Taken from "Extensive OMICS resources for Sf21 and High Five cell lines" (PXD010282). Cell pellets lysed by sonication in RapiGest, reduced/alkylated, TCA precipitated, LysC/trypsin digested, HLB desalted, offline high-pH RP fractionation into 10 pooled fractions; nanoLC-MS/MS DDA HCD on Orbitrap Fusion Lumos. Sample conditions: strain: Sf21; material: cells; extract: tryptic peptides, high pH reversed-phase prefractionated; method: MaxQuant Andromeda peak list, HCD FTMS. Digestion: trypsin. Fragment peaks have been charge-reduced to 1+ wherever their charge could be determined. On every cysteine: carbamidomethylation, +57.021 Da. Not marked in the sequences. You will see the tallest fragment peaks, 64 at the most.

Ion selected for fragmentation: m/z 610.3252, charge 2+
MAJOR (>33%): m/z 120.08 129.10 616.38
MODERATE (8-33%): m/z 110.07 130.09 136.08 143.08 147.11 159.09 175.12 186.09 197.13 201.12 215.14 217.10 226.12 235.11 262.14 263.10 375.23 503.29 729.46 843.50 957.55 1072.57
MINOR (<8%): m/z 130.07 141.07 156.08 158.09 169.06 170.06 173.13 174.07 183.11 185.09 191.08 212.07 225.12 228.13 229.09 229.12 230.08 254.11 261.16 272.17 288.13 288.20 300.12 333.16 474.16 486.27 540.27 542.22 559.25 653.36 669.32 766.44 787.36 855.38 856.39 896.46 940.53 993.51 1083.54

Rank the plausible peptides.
{"FDNNLLQSIR": "near certain, 99%"}

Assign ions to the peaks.
y1 175.12, y2 288.20, y3 375.23, y4 503.29, y5 616.38, y6 729.46, y7 843.50, y8 957.55, y9 1072.57, b2 263.10, y1-NH3 158.09, y4-NH3 486.27, y8-NH3 940.53, b4-NH3 474.16, a2 235.11, internal SI-CO 173.13, internal SI-H2O 183.11, internal SI 201.12, internal NL 228.13, internal NN 229.09, internal DN 230.08, imm(F) 120.08

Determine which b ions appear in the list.
b2.

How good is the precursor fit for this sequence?
m/z (calc) = 610.3251; error = +0.1 ppm.

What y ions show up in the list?
y1, y2, y3, y4, y5, y6, y7, y8 and y9.

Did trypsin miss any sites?
No site was missed.